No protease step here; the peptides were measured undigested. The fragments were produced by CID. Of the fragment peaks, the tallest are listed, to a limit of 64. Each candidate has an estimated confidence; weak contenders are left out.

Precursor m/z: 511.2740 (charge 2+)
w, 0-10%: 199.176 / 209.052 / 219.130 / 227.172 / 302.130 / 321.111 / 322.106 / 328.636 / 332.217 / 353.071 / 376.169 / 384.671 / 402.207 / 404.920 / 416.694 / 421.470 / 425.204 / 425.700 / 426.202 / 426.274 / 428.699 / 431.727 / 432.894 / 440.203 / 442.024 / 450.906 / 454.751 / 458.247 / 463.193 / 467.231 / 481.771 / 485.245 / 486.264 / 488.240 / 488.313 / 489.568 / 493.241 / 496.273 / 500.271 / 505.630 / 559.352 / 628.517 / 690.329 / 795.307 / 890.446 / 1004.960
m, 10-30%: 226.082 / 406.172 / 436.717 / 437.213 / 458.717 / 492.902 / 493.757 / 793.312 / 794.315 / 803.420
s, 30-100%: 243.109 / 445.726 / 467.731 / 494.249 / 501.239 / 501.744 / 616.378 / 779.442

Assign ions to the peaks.
219.130 -> y2, 226.082 -> b2-NH3, 243.109 -> b2, 332.217 -> y3, 402.207 -> b7(2+), 406.172 -> b3, 436.717 -> b8-H2O(2+), 437.213 -> b8-NH3(2+), 445.726 -> b8(2+), 463.193 -> b4, 488.313 -> y4, 559.352 -> y5, 616.378 -> y6, 690.329 -> b6, 779.442 -> y7, 803.420 -> b7, 890.446 -> b8

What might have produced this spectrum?
NQYGARLSL (95%)

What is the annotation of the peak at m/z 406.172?
m/z 406.172 is identified as b3, representing the first 3 residues (NQY), charge 1+.

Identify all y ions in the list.
y2, y3, y4, y5, y6 and y7.

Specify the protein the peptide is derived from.
Rho family-interacting cell polarization regulator 1 (RIPOR1, Q6ZS17), residues 998 to 1006.